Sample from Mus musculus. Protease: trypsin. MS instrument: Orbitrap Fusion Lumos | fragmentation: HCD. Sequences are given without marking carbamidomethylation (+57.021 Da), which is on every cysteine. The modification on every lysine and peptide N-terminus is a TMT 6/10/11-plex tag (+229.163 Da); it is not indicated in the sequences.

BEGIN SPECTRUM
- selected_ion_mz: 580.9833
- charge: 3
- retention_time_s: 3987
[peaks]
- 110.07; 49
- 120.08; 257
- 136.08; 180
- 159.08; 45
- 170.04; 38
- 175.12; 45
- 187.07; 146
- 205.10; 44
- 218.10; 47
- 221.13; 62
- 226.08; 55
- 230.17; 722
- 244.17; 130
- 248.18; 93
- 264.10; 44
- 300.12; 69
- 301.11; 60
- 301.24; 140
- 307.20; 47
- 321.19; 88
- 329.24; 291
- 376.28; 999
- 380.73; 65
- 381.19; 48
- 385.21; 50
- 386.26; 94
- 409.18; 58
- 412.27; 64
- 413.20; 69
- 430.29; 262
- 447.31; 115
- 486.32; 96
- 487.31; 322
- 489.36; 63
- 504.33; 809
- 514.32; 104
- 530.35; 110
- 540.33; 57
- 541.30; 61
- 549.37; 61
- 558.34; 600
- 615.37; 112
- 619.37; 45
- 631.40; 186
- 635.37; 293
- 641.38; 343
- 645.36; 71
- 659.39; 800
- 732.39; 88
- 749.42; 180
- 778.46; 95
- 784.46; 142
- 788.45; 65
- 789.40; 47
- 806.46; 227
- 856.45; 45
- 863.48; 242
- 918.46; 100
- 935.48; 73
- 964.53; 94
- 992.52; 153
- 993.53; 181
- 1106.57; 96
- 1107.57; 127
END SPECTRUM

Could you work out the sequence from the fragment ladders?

The precursor m/z of 580.9833 at charge 3+ translates to a neutral mass of 1739.928 Da.

y ladder, starting at 19.018 for water plus a proton, read from the C-terminus:
y1 376.28: +357.26 = K(+229.16)
y2 504.33: +128.05 = Q
y3 635.37: +131.04 = M
y4 749.42: +114.05 = N
y(n) 935.48: +186.06 = a gap that could be W, or A + D, or E + G
Last y ion to MH+: 805.46 = a gap of unknown composition

b ladder from the N-terminus, baseline proton = 1.007:
b1 329.24: +328.23 = V with the terminal +229.16
b2 430.29: +101.05 = T
b3 558.34: +128.05 = Q
b4 659.39: +101.05 = T
b5 806.46: +147.07 = F
b6 863.48: +57.02 = G
b7 992.52: +129.04 = E
b8 1106.57: +114.05 = N
Remaining mass between the last b ion and MH+ - H2O: 616.35 = a gap of unknown composition

The peptide matched here is VTQTFGENMQK; its mass is calculated as 1739.928 Da.

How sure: high, 99%
Annotation: 120.08 -> imm F, 159.08 -> internal GE-CO, 187.07 -> internal GE, 205.10 -> internal FG, 230.17 -> whole tag, 301.11 -> internal GEN, 301.24 -> a1, 329.24 -> b1, 376.28 -> y1, 412.27 -> b2-H2O, 430.29 -> b2, 486.32 -> y2-H2O, 487.31 -> y2-NH3, 504.33 -> y2, 530.35 -> a3, 540.33 -> b3-H2O, 558.34 -> b3, 631.40 -> a4, 635.37 -> y3, 641.38 -> b4-H2O, 659.39 -> b4, 732.39 -> y4-NH3, 749.42 -> y4, 778.46 -> a5, 788.45 -> b5-H2O, 806.46 -> b5, 863.48 -> b6, 918.46 -> y6-NH3, 935.48 -> y6, 964.53 -> a7, 992.52 -> b7, 993.53 -> b7+i, 1106.57 -> b8, 1107.57 -> b8+i